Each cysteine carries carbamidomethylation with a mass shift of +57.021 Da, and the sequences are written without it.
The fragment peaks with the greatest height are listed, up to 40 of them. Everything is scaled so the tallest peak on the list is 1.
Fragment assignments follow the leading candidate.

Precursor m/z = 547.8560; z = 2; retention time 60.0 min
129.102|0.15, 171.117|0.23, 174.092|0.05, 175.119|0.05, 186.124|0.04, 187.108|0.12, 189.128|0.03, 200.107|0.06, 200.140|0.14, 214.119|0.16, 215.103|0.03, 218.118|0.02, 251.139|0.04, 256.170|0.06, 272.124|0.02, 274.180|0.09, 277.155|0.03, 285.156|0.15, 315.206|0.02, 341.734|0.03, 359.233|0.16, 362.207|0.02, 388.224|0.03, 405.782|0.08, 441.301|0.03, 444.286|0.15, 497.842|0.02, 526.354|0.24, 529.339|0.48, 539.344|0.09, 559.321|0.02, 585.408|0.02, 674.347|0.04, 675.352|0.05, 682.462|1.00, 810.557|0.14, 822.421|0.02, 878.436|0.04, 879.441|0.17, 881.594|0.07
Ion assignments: 175.119 -> y1 +R | 585.408 -> y5 | 682.462 -> y6 +P | 341.734 -> y6 2+ | 810.557 -> y7 +K | 405.782 -> y7 2+ | 881.594 -> y8 +A | 441.301 -> y8 2+ | 497.842 -> y9 2+ +L | 214.119 -> b2 +[Carbamyl]-GL | 285.156 -> b3 +A | 186.124 -> a2 | 539.344 -> precursor-NH3 2+ | 200.140 -> internal-AK
Interpretation: [Carbamyl]-GLAKPVLVVR
Estimated confidence: favoured, 80%
Neutral mass: 1093.697 Da

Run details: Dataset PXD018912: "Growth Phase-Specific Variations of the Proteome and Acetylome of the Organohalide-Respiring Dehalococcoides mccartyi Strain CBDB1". Source organism: Dehalococcoides mccartyi CBDB1. The proteins had been digested by trypsin.